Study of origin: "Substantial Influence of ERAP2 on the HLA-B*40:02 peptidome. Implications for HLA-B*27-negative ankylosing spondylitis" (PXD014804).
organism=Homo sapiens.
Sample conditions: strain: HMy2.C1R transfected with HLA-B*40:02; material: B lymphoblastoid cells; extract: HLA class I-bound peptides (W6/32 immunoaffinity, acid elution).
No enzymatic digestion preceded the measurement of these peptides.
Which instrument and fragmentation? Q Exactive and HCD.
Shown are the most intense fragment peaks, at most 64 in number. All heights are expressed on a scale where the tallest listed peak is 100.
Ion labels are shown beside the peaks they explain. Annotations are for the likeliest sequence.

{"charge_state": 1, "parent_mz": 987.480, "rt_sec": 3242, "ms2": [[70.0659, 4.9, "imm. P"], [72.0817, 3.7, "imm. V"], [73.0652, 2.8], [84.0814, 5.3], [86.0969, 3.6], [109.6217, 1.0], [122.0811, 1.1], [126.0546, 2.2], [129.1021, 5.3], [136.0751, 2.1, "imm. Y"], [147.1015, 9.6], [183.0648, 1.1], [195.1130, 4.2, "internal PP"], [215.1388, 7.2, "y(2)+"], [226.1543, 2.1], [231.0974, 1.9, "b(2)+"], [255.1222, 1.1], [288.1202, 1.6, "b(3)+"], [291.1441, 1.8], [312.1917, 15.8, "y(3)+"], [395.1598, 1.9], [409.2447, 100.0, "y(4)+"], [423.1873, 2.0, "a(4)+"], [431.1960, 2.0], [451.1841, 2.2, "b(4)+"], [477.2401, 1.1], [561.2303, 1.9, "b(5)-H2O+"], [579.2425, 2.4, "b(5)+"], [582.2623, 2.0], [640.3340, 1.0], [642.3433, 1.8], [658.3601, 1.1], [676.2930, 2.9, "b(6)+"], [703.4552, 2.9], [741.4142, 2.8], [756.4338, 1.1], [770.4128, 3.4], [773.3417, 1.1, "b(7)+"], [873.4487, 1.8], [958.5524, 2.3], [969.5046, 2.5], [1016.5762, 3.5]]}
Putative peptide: TEGYQPPPV (99%)
Mods: none
Chemical formula: C45H66N10O15
Cleavages seen: 6 of 8
Measured neutral mass: 986.473 Da
Stretches of unproven order: T1-E2, P8-V9